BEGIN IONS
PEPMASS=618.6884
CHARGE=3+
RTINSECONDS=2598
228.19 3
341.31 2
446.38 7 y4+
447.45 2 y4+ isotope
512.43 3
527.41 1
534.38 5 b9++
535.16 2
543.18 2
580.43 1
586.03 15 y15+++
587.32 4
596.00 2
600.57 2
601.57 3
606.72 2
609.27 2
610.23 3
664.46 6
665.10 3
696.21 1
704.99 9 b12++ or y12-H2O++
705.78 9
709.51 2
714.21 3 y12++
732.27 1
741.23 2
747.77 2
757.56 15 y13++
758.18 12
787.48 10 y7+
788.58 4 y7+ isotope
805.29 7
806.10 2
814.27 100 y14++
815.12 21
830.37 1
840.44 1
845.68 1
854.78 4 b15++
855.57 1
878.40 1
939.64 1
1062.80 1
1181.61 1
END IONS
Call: VKLSVHQFKPEDISVK
Estimated probability: 0.99
PTMs: none
Molecular formula: C85H140N22O24
Calculated mass: 1853.0411 Da
Intensity explained: 62%
Backbone bonds with an ion: 7 of 15
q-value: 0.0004
Taxon: Magallana gigas
Precursor neutral mass: 1853.043 Da

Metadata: Biological source: Magallana gigas. Sample conditions: material: gill mitochondria. Digestion of the proteins employed trypsin. Ions fragmented via CID. Fragments were measured at unit resolution, so match them within 0.5 m/z.